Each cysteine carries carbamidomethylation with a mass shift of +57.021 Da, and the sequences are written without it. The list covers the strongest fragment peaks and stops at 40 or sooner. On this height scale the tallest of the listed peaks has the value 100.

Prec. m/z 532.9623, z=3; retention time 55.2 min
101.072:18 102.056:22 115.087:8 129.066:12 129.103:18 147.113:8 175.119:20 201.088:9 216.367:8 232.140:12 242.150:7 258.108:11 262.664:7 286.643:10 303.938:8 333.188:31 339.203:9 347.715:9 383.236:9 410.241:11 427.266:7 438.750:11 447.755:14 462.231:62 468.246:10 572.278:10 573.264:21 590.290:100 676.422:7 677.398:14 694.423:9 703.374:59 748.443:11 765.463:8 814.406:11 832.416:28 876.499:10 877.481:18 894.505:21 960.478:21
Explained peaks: 101.072 is a1 | 102.056 is imm(E) | 129.066 is int(GA) | 175.119 is y1 | 201.088 is int(AE) | 242.150 is int(LQ) | 258.108 is int(QE) | 262.664 is b5++ | 286.643 is y5-H2O++ | 333.188 is y3 | 339.203 is b3-NH3 | 347.715 is b7++ | 383.236 is b8++ | 410.241 is b4-NH3 | 427.266 is b4 | 438.750 is b9-H2O++ | 447.755 is b9++ | 462.231 is y4 | 468.246 is int(PLGAE) | 572.278 is y5-H2O | 573.264 is y5-NH3 | 590.290 is y5 | 677.398 is b7-NH3 | 694.423 is b7 | 703.374 is y6 | 748.443 is b8-NH3 | 765.463 is b8 | 814.406 is y7-H2O | 832.416 is y7 | 876.499 is b9-H2O | 877.481 is b9-NH3 | 894.505 is b9 | 960.478 is y9
Peptide: QKVAPLGAELQESAR
Reliability: very strong, 99%
Chemical formula: C68H117N21O23; Precursor error: +1.2 ppm; Cleavages seen: 10 of 14; Source protein: Apolipoprotein A-I (Apoa1, Q00623); Neutral mass: 1595.865 Da; Order not fixed by the main ion series: Q1-A4, S13-A14

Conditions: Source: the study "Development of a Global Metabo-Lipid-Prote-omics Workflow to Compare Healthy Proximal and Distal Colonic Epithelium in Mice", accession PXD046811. The sample was taken from Mus musculus. Sample conditions: genotype: wild type; health: healthy. The digest was prepared with trypsin. How were the spectra acquired? On Q Exactive HF-X, using HCD.